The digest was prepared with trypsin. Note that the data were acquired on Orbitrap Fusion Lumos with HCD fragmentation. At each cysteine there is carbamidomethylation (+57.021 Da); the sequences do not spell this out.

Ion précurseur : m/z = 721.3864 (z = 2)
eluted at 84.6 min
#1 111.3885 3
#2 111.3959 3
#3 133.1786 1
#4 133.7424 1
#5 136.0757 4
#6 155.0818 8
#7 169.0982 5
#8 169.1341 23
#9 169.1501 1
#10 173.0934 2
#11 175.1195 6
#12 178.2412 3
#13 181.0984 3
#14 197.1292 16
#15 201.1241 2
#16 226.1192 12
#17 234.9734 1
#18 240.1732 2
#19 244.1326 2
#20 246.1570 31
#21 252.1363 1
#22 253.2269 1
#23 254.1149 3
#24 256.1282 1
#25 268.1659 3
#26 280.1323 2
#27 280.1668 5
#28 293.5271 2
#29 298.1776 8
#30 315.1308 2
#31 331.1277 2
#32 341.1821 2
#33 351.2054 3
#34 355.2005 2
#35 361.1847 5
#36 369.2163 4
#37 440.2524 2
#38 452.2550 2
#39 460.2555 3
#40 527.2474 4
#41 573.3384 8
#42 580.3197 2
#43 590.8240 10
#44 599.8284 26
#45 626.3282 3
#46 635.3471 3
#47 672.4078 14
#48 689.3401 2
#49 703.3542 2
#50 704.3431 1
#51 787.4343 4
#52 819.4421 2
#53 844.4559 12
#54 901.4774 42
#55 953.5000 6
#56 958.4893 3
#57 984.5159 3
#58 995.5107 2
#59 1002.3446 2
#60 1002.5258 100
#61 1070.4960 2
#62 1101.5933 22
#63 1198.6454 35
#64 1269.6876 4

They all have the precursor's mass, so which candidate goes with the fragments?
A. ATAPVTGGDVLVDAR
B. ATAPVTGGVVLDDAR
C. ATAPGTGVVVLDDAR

Candidate A. b and y ions matched: 19 for A, 16 for B and 12 for C.

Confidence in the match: 99%
Marked peaks:
| m/z | ion |
|---|---|
| 155.08 | b2-H2O |
| 169.10 | int(AP) |
| 169.13 | int(PV-CO) |
| 173.09 | b2 |
| 175.12 | y1 |
| 197.13 | int(PV) |
| 201.12 | int(VT) |
| 226.12 | b3-H2O |
| 244.13 | b3 |
| 246.16 | y2 |
| 268.17 | int(APV) |
| 280.17 | int(PVT-H2O) |
| 298.18 | int(PVT) |
| 331.13 | int(TGGD) |
| 341.18 | b4 |
| 355.20 | int(PVTG) |
| 361.18 | y3 |
| 369.22 | int(TAPV) |
| 440.25 | b5 |
| 460.26 | y4 |
| 527.25 | int(PVTGGD) |
| 573.34 | y5 |
| 590.82 | y12-H2O²⁺ |
| 599.83 | y12²⁺ |
| 635.35 | y13²⁺ |
| 672.41 | y6 |
| 787.43 | y7 |
| 844.46 | y8 |
| 901.48 | y9 |
| 984.52 | y10-H2O |
| 1002.53 | y10 |
| 1101.59 | y11 |
| 1198.65 | y12 |
| 1269.69 | y13 |